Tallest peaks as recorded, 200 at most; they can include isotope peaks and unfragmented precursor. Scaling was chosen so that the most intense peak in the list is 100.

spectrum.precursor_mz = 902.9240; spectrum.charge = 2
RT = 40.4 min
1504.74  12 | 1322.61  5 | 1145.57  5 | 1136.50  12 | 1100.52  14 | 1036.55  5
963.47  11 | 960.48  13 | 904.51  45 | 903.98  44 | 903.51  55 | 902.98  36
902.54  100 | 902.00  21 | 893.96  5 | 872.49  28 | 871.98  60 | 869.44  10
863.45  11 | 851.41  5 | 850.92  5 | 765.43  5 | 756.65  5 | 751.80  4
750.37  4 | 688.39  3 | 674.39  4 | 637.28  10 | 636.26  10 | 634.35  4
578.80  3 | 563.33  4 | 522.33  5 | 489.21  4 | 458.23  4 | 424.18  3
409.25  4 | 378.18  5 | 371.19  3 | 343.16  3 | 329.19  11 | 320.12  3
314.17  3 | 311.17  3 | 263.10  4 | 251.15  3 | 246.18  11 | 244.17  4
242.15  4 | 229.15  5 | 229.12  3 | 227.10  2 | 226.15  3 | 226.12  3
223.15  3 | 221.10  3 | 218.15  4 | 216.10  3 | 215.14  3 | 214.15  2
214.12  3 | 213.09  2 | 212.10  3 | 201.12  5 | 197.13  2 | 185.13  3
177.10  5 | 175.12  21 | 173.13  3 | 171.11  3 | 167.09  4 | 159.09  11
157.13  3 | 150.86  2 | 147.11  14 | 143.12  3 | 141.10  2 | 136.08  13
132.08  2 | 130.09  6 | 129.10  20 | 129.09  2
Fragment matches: 147.11 is y1, 218.15 is y2, 378.18 is y3, 636.26 is y5, 171.11 is b1, 242.15 is b2, 371.19 is b3, 129.10 is y1-H2O, 130.09 is y1-NH3, 201.12 is y2-NH3, 489.21 is y4-H2O, 143.12 is a1, 214.15 is a2
Top hit: (cam)-LAELHGNMFVEEC(cam)AK (speculative, 35%)
Observed mass: 1803.833 Da

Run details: Source species: Homo sapiens. Sample details: strain: HEK293T; material: cells; treatment: paclitaxel (mitotic arrest); time: mitosis; medium: DMEM with 10% fetal bovine serum; extract: anti-FLAG immunoprecipitation, in-gel digest. The proteins were cleaved with trypsin. MS2 spectra: HCD, acquired on Q Exactive HF.